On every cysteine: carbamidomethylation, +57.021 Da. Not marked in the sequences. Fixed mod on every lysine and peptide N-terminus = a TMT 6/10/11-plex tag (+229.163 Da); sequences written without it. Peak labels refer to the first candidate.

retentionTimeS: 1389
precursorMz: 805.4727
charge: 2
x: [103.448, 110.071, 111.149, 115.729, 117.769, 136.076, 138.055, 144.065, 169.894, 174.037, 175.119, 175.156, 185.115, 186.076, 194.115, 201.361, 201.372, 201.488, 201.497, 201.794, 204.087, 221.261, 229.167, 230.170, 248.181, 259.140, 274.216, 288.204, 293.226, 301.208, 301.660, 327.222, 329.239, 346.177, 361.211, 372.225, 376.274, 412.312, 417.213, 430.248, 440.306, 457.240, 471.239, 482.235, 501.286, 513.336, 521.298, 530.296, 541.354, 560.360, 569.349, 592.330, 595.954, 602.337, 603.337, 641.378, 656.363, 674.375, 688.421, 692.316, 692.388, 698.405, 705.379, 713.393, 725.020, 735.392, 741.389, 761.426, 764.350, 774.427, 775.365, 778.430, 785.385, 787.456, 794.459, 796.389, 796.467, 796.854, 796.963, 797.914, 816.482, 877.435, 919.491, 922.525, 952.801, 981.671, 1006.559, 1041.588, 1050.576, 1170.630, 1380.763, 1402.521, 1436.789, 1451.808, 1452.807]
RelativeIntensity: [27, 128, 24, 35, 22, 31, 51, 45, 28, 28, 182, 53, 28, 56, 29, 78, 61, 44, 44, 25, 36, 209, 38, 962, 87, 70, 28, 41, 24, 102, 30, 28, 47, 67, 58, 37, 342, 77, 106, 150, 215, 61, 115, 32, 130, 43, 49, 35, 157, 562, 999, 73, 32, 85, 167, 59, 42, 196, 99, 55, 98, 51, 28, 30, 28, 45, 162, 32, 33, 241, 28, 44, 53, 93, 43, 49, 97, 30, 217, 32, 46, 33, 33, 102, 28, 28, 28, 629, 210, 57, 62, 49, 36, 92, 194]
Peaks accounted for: 376.274 (y_1) | 560.360 (y_3) | 688.421 (y_4) | 816.482 (y_5) | 1041.588 (y_7) | 521.298 (y_7²⁺) | 1170.630 (y_8) | 327.222 (b_1) | 440.306 (b_2) | 569.349 (b_3) | 794.459 (b_5) | 922.525 (b_6) | 1050.576 (b_7) | 412.312 (a_2) | 541.354 (a_3) | 796.467 (precursor-H2O²⁺) | 796.963 (precursor-NH3²⁺) | 482.235 (int(PQQQ)) | 230.170 (tag ion)
Peptide candidates:
1. PLEPQQQPSK	99%
Modifications: only the fixed ones | Formula: C66[13C]8H122N16[15N]2O21 | Calculated monoisotopic mass: 1608.9241 Da | Precursor error: +4.2 ppm | Bonds covered: 7 of 9 | From protein: Uncharacterized protein (DQK91_09930, A0A6P1ZKA5) | Location: 32-41

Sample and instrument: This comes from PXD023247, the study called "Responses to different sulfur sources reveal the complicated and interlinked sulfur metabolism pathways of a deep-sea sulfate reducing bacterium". Material from Oceanidesulfovibrio marinus was analysed. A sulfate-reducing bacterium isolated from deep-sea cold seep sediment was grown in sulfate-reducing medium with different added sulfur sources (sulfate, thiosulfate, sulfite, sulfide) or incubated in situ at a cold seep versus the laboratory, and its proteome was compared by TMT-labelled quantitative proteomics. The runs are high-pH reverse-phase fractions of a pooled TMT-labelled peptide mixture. Sample details: run type: fraction series; strain: CS1; material: cells. Proteins were cut into peptides with trypsin. Run on Q Exactive Plus, fragmented with HCD.